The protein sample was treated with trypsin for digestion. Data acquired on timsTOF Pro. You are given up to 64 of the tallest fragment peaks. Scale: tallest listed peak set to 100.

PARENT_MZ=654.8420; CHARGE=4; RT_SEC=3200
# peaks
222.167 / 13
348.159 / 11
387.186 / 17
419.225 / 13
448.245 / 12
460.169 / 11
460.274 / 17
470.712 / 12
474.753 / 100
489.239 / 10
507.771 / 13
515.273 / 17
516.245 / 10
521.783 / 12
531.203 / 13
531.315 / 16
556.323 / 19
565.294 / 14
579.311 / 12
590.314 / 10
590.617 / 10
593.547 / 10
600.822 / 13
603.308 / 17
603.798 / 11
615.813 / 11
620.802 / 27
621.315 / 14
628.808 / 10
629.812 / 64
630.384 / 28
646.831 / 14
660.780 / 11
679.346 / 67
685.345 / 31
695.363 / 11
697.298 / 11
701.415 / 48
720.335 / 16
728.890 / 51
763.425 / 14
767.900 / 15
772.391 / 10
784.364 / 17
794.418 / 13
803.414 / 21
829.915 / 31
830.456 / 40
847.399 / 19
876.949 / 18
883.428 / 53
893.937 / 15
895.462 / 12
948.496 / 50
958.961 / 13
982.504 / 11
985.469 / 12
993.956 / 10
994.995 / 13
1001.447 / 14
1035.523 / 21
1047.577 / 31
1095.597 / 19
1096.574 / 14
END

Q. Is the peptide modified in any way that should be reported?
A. No, none.

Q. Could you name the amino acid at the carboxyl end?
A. K, lysine.

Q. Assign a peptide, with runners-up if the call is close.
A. VYREHPIFSEVVSDQEAVAALEK (confidence 0.99)

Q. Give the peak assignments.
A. b11++ (679.346) | b10++ (629.812) | b12++ (728.890) | y7 (701.415) | y8 (830.456) | b14++ (829.915) | b5 (685.345) | y6 (630.384) | b10-H2O++ (620.802) | y4 (460.274) | b13+++ (515.273) | y5 (531.315) | b15++ (893.937) | b9++ (565.294) | y12-H2O++ (621.315) | b7 (895.462) | b17-NH3++ (985.469) | b7++ (448.245) | b8++ (521.783) | int. SDQE (460.169) | b13++ (772.391)

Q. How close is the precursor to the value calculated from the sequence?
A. The m/z should be 654.8381 in theory, so the error is +6.0 ppm.

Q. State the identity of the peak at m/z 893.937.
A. Peak m/z 893.937 -> b15++: the first 15 residues (VYREHPIFSEVVSDQ), charge 2+.

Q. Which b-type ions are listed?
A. b5, b7, b8, b9, b10, b11, b12, b13, b14 and b15.